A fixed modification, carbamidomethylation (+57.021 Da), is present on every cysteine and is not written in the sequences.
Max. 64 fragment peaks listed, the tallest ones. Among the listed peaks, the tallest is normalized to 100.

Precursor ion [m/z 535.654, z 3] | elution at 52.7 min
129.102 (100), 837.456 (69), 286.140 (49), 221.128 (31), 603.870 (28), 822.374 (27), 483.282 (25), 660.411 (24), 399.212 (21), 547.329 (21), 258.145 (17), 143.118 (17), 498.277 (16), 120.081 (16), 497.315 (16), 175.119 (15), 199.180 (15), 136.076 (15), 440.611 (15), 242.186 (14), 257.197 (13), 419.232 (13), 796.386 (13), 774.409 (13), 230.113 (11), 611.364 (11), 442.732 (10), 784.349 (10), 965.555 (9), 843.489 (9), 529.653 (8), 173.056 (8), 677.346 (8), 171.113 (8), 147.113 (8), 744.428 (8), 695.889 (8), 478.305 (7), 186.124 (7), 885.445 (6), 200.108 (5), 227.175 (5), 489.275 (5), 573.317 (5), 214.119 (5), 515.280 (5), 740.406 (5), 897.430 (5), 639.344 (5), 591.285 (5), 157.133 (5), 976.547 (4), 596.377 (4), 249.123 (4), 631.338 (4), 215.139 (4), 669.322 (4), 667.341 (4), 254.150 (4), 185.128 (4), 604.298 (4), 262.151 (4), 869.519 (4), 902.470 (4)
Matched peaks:
ion	m/z
GL-CO internal	143.118
GL internal	171.113
b2	173.056
y1	175.119
LI-CO internal	199.180
y3++	200.108
LI internal	227.175
IK internal	242.186
KK internal	257.197
a3	258.145
y2	262.151
b3	286.140
y3	399.212
y7++	419.232
y11+++	440.611
y12+++	478.305
y8++	483.282
y13+++	497.315
y4	498.277
precursor-H2O+++	529.653
y9++	547.329
b11++	603.870
y5	611.364
y11++	660.411
y6	740.406
y7	837.456
y8	965.555
Hits:
1. DGLIIKKPEIVHSR: confident, 99%
Molecular formula: C72H125N21O20; Calculated mass: 1603.9410 Da; Bonds covered: 12 of 13; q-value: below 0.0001; Species: Nematostella vectensis; Measured neutral mass: 1603.940 Da; Residues whose order the peaks leave open: none

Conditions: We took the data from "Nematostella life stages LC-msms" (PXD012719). Material from Nematostella vectensis was analysed. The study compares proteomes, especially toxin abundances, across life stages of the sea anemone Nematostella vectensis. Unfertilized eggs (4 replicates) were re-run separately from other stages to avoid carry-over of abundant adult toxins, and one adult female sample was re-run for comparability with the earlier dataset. The digesting enzyme was trypsin. Tandem mass spectra were obtained on Q Exactive by means of HCD fragmentation.